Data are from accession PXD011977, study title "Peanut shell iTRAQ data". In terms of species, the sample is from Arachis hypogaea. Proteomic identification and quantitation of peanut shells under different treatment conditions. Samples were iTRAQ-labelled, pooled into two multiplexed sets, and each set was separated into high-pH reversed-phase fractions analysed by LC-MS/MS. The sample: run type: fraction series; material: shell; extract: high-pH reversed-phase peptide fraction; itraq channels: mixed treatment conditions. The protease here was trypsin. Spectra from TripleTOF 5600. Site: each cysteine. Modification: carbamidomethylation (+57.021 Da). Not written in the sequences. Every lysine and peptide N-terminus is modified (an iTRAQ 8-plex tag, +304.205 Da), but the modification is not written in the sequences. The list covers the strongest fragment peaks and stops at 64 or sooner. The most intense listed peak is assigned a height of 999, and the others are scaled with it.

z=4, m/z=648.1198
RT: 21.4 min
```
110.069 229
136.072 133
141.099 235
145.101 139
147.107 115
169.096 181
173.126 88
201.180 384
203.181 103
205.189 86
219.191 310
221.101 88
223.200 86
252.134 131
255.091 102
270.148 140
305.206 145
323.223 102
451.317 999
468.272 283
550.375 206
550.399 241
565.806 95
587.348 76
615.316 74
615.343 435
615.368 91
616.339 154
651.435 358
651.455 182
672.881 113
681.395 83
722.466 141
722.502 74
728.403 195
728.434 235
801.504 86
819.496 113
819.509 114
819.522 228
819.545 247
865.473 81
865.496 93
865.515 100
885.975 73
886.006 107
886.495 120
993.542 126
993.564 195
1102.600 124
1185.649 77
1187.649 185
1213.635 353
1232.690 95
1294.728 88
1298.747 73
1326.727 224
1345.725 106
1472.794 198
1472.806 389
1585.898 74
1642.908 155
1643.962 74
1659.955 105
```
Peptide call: YFLHQHTIQLGQPATVK
Estimated probability: 99%
Precursor error: -7.2 ppm | Bond coverage: 15 of 16 | Residues whose order the peaks leave open: T15-V16
Ion assignments: 451.317 is y1; 651.435 is y3; 722.466 is y4; 819.522 is y5; 468.272 is b1; 615.343 is b2; 728.434 is b3; 865.496 is b4; 993.542 is b5; 565.806 is b6^2; 616.339 is b7^2; 672.881 is b8^2; 1472.794 is b9; 1585.898 is b10; 1642.908 is b11; 885.975 is b12^2; 801.504 is y5-H2O; 1213.635 is b7-H2O; 1326.727 is b8-H2O; 587.348 is a2; 169.096 is internal PA; 110.069 is imm. H